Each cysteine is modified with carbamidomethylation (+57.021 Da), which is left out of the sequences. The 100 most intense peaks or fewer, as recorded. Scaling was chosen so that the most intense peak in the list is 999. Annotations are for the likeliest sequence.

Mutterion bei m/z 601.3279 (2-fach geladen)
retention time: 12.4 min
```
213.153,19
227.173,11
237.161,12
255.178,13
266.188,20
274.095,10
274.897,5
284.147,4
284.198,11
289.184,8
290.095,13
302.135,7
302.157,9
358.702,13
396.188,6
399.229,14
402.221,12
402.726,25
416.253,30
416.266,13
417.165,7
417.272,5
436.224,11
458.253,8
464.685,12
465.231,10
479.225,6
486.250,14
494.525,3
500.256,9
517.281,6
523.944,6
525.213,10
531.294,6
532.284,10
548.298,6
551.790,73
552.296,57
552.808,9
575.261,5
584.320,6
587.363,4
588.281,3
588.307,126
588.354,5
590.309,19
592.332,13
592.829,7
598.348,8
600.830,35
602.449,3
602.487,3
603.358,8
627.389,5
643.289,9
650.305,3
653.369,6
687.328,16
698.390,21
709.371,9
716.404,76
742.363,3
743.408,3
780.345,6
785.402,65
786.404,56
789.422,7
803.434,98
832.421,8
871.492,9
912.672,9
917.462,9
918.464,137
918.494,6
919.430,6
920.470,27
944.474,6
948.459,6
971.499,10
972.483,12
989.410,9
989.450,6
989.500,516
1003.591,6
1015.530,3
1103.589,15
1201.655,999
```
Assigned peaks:
416.266 → y3 +IQR
531.294 → y4 +D
588.307 → y5 +G
716.404 → y6 +K
358.702 → y6^2
803.434 → y7 +S
402.221 → y7^2
918.464 → y8 +D
989.500 → y9 +A
551.790 → y10^2 +I
284.198 → b3 +VIA
399.229 → b4 +D
486.250 → b5 +S
698.390 → y6-H2O
971.499 → y9-H2O
972.483 → y9-NH3
266.188 → b3-H2O
653.369 → b7-H2O
592.332 → p-H2O^2
1201.655 → p
417.272 → y3+i
552.296 → y10^2+i
592.829 → p-H2O^2+i
Proposed sequence: VIADSKGDIQR
Est. probability: 99%
Calculated mass: 1200.6463 Da; Error: -4.2 ppm; Cleavages seen: 8 of 10; Residues whose order the peaks leave open: I9-R11

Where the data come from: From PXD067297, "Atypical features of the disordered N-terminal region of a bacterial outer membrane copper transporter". This one is from Caulobacter vibrioides NA1000. Sample conditions: strain: NA1000; medium: PYE. Digestion of the proteins employed trypsin. Measurements were performed with timsTOF Pro as the instrument.